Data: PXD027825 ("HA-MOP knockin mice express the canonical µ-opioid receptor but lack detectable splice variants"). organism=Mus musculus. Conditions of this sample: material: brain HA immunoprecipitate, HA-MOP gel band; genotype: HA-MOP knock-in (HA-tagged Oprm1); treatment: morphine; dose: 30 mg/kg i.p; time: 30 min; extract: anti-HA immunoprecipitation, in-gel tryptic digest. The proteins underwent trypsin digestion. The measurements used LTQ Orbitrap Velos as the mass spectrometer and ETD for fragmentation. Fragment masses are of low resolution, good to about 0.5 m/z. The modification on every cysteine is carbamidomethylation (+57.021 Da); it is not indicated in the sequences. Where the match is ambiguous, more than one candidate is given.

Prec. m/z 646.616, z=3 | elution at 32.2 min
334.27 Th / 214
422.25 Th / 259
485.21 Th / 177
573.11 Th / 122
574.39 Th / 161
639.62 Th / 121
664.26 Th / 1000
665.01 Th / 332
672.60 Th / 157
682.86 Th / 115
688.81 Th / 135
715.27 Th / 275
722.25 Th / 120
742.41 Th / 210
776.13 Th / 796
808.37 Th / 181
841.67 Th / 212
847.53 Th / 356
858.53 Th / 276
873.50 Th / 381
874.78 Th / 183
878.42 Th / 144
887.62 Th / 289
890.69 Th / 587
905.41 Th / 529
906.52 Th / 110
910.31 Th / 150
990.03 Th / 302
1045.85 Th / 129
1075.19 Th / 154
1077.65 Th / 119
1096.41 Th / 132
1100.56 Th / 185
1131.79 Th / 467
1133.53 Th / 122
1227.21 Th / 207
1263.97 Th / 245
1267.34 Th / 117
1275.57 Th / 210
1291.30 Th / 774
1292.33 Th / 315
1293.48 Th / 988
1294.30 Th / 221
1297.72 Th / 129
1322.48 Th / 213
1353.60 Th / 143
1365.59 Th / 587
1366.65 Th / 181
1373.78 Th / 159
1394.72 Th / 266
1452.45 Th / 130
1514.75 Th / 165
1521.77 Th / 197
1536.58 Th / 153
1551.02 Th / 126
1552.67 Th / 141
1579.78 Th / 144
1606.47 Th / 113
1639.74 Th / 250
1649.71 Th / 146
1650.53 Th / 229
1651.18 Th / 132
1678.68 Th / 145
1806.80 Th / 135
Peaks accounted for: z8 808.37 | c11 1131.79 | c16 1606.47 | c17^2 +S 847.53 | c6 or z6 574.39 | c13 or z13 1365.59
Candidate: GSEVSPRPGSCSM(+15.99)GPSSDK, fairly confident
PTMs: oxidation on M13
Formula: C75H124N24O32S2
Intensity explained: 12%
Protein: Semaphorin-4A (Sema4a, Q62178)
Precursor neutral mass: 1936.826 Da